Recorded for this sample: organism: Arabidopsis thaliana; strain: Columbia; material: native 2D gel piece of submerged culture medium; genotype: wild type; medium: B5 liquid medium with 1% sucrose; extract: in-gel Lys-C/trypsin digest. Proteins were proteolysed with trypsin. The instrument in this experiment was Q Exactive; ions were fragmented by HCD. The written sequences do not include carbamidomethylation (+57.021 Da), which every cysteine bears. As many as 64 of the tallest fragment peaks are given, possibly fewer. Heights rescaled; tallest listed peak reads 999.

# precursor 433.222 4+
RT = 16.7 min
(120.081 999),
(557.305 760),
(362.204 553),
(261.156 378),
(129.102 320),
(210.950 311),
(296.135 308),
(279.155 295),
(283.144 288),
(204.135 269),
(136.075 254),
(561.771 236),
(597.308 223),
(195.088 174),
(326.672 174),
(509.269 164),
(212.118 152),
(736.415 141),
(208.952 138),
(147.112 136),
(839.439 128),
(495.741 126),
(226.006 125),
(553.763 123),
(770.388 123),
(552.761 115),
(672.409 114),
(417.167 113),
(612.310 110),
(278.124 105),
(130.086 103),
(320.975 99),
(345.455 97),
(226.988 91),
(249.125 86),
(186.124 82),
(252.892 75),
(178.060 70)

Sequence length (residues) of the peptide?
Residue count: 16.

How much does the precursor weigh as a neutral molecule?
The neutral mass is 1728.859 Da, from (m/z − 1.00728) × 4.

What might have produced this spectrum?
TGHPYTIHTNVFTGGK, probability 99%

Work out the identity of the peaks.
120.081: immonium F
129.102: y1-H2O
130.086: y1-NH3
136.075: immonium Y
147.112: y1
186.124: y2-H2O
195.088: int. GH
204.135: y2
249.125: int. FT
261.156: y3
278.124: b3-H2O
296.135: b3
362.204: y4
495.741: b9-H2O^2
509.269: y5
552.761: b10-H2O^2
561.771: b10^2
612.310: int. PYTIH
770.388: b7

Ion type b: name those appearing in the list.
b3, b7 and b10.

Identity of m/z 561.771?
mz=561.771; ion=b10^2; description=the first 10 residues (TGHPYTIHTN), charge 2+